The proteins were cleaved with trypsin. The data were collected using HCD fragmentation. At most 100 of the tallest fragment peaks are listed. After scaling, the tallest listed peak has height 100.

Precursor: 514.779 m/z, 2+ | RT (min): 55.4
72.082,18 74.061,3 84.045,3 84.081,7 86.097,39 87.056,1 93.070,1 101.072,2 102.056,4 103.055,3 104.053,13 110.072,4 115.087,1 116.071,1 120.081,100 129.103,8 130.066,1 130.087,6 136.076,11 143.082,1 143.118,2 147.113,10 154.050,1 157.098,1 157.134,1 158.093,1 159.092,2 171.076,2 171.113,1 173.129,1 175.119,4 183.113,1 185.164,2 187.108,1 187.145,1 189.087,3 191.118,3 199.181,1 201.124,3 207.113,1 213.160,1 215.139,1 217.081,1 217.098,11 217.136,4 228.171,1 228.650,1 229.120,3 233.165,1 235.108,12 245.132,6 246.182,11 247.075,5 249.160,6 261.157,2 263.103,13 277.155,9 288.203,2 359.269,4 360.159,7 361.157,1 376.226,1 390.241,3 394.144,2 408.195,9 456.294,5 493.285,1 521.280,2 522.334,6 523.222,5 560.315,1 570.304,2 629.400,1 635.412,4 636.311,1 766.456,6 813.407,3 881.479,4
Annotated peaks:
y1: 147.113
y2: 246.182
y3: 359.269
y4: 522.334
y5: 635.412
y6: 766.456
y7: 881.479
b2: 263.103
b3: 394.144
y1-H2O: 129.103
y1-NH3: 130.087
y2-H2O: 228.171
a2: 235.108
int. IV-CO: 185.164
int. IV: 213.160
int. MI-CO: 217.136
int. MI: 245.132
int. DM: 247.075
int. IY-CO: 249.160
int. IY: 277.155
int. DMI: 360.159
int. YIV: 376.226
int. IYI: 390.241
int. MIY: 408.195
int. MIYI: 521.280
int. DMIY: 523.222
immonium V: 72.082
immonium K-NH3: 84.081
immonium L/I: 86.097
immonium M: 104.053
immonium F: 120.081
immonium Y: 136.076
Call: FDMIYIVK
Match confidence: very strong
Mods: none
Cleavages seen: 7 of 7
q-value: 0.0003
Measured neutral mass: 1027.543 Da
Residues whose order the peaks leave open: none